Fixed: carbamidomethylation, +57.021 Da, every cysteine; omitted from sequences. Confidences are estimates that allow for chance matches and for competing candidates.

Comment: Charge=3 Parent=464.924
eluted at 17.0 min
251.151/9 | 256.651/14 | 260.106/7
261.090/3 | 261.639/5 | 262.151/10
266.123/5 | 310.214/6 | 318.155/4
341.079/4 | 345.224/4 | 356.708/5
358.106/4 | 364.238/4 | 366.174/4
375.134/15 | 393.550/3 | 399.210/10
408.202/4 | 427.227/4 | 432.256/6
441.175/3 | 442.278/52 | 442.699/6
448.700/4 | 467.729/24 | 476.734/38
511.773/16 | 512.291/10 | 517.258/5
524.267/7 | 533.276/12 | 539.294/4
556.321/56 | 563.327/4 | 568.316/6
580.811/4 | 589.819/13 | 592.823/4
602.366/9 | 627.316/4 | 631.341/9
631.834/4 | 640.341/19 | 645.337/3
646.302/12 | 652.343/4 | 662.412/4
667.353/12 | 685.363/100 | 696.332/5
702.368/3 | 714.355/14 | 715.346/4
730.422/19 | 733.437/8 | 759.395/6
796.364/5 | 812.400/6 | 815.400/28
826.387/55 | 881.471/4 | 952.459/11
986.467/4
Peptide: LTLLHTSDIHSR
Est. probability: 99%
Mods: none
Elemental formula: C60H101N19O19
Intensity explained: 34%
Cleavages seen: 10 of 11
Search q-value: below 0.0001
Source protein: 5'-nucleotidase family protein (MXAN_2661, Q1D8Z3)
Taxon: Myxococcus xanthus
Residues whose order the peaks leave open: S11-R12
Fragment assignments:
251.151/9 n/a | 256.651/14 y4++ | 260.106/7 n/a
261.090/3 n/a | 261.639/5 n/a | 262.151/10 y2
266.123/5 n/a | 310.214/6 b3-H2O | 318.155/4 n/a
341.079/4 n/a | 345.224/4 n/a | 356.708/5 n/a
358.106/4 n/a | 364.238/4 n/a | 366.174/4 internal DIH
375.134/15 n/a | 393.550/3 y10+++ | 399.210/10 y3
408.202/4 y7++ | 427.227/4 y11+++ | 432.256/6 n/a
441.175/3 internal HTSD | 442.278/52 n/a | 442.699/6 n/a
448.700/4 n/a | 467.729/24 y8-H2O++ | 476.734/38 y8++
511.773/16 n/a | 512.291/10 y4 | 517.258/5 n/a
524.267/7 y9-H2O++ | 533.276/12 y9++ | 539.294/4 n/a
556.321/56 n/a | 563.327/4 n/a | 568.316/6 n/a
580.811/4 y10-H2O++ | 589.819/13 y10++ | 592.823/4 n/a
602.366/9 n/a | 627.316/4 y5 | 631.341/9 y11-H2O++
631.834/4 y11-NH3++ | 640.341/19 y11++ | 645.337/3 n/a
646.302/12 n/a | 652.343/4 n/a | 662.412/4 n/a
667.353/12 n/a | 685.363/100 n/a | 696.332/5 n/a
702.368/3 n/a | 714.355/14 y6 | 715.346/4 n/a
730.422/19 n/a | 733.437/8 n/a | 759.395/6 n/a
796.364/5 n/a | 812.400/6 n/a | 815.400/28 y7
826.387/55 n/a | 881.471/4 b8 | 952.459/11 y8
986.467/4 n/a
Probably mixed in: NMENPLGR (2+), giving y3 345.22, b3 375.13, y4 442.28, y5 556.32, y6 685.36

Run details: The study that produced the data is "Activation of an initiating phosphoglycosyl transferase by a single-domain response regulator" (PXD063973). The sample originates from Myxococcus xanthus DK 1622. The sample: strain: DK1622 background; material: cells. Protein cleavage by trypsin. Which instrument and fragmentation? Orbitrap Exploris 480 and HCD.